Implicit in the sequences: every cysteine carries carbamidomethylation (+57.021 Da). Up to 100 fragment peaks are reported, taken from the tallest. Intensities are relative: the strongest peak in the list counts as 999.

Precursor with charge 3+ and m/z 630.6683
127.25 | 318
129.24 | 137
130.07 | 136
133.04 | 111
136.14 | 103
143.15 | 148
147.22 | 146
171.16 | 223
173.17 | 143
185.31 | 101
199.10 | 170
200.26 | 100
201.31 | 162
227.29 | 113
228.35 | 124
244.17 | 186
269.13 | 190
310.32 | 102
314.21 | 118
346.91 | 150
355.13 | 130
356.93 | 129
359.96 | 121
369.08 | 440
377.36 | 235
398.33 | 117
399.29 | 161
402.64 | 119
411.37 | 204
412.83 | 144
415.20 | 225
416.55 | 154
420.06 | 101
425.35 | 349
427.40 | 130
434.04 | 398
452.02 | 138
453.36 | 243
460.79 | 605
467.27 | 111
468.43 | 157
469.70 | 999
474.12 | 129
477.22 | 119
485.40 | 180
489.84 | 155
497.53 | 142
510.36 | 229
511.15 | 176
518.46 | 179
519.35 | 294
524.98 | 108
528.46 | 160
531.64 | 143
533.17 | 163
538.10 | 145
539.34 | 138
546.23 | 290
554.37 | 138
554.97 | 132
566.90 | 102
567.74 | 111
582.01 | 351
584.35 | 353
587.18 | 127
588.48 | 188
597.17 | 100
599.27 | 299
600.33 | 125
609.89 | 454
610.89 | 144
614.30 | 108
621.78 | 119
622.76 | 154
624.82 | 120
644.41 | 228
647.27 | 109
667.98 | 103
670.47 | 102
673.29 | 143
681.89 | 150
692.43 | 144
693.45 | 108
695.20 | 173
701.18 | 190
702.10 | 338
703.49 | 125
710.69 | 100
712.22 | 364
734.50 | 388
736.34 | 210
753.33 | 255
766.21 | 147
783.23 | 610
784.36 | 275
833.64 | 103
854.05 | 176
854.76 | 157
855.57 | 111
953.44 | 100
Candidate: QKLDPK[Carbamyl]IAVAAQNCYK (0.80)
Observed mass: 1888.983 Da
Fragment ions: b7²⁺ (434.04), b8²⁺ (469.70), y8²⁺ (477.22), b10²⁺ (554.37), y4 (584.35), y12²⁺ (703.49), y5 (712.22), b6-NH3 (736.34), b6 (753.33), y6-NH3 (766.21), y6 (783.23), y6 iso1 (784.36), y8 (953.44)

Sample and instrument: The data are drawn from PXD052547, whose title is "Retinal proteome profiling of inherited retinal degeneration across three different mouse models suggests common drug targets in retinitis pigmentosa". The sample material stems from Mus musculus. Sample details: material: retina; genotype: RhoP23H/WT heterozygous; health: retinitis pigmentosa model (autosomal dominant). Proteins were proteolysed with trypsin. Acquired on Orbitrap Fusion Lumos with HCD. Fragments were measured at unit resolution, so match them within 0.5 m/z.